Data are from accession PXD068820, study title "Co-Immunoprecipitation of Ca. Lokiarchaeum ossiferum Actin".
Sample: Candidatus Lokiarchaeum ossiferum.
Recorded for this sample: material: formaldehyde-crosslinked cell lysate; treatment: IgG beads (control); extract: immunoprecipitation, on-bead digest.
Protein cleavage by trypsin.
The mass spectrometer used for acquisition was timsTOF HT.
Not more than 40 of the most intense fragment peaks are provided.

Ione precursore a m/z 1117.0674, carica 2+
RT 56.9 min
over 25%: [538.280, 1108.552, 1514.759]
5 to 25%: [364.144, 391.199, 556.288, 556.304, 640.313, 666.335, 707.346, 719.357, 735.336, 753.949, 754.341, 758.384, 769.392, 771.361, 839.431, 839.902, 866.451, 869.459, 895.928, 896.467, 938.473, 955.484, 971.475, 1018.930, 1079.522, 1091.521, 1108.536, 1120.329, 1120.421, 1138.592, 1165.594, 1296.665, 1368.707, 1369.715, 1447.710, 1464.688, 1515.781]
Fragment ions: 769.392 = y6; 955.484 = y8 +SV; 1296.665 = y11 +NIN; 1514.759 = y13 +FA; 839.431 = y14++ +Y; 556.304 = b5; 719.357 = b6 +Y; 938.473 = y8-NH3; 1165.594 = y10-NH3; 640.313 = y11-NH3++; 538.280 = b5-H2O; 1447.710 = b13-NH3; 1108.552 = precursor-NH3++
Candidate: EAELLYFANINSVQELSHR 0.90
PTMs: none
Mass error: +1.2 ppm
Bonds covered: 5 of 18
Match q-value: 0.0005
Protein match: DUF4332 domain-containing protein (NEF87_002450, A0ABY6HRN1)
Residues: 69-87
Organism: Candidatus Lokiarchaeum
Order not fixed by the main ion series: E1-L5, F7-A8, N9-N11, S12-V13, Q14-R19